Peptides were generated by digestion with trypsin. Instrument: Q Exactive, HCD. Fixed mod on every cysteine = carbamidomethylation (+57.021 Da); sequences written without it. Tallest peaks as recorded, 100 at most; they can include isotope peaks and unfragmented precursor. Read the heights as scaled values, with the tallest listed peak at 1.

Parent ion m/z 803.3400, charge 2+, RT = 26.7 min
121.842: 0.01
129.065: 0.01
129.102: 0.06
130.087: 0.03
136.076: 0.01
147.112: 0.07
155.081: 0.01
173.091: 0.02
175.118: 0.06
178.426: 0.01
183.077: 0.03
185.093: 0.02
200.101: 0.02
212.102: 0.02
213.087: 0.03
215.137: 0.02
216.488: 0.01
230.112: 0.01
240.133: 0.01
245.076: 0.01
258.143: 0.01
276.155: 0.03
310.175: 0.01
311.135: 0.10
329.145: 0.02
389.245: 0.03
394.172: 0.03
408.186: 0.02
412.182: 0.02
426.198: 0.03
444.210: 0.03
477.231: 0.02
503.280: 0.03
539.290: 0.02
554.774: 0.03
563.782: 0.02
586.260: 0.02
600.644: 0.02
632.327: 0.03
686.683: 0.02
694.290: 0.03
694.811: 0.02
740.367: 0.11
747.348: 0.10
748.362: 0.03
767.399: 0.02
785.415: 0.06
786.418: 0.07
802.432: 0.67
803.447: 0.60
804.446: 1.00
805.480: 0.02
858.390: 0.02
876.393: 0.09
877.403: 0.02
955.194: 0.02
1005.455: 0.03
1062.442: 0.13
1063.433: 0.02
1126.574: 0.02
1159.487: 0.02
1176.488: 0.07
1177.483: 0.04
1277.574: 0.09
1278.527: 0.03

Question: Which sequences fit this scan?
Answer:
  EAQTNGEEDENLEK (prob. 0.90)

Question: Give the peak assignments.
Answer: y1-H2O+ = 129.102, y1-NH3+ = 130.087, y1+ = 147.112, a2+ = 173.091, b2-H2O+ = 183.077, int. AQ = 200.101, int. QT-H2O = 212.102, int. QT = 230.112, int. ED = 245.076, y2-H2O+ = 258.143, y2+ = 276.155, b3-H2O+ = 311.135, b3+ = 329.145, y3+ = 389.245, b4-H2O+ = 412.182, y4+ = 503.280, y5+ = 632.327, y12-H2O++ = 694.290, y6+ = 747.348, y7-H2O+ = 858.390, y7+ = 876.393, y7+ 13C = 877.403, y8+ = 1005.455, y9+ = 1062.442, y10-NH3+ = 1159.487, y10+ = 1176.488, y10+ 13C = 1177.483, y11+ = 1277.574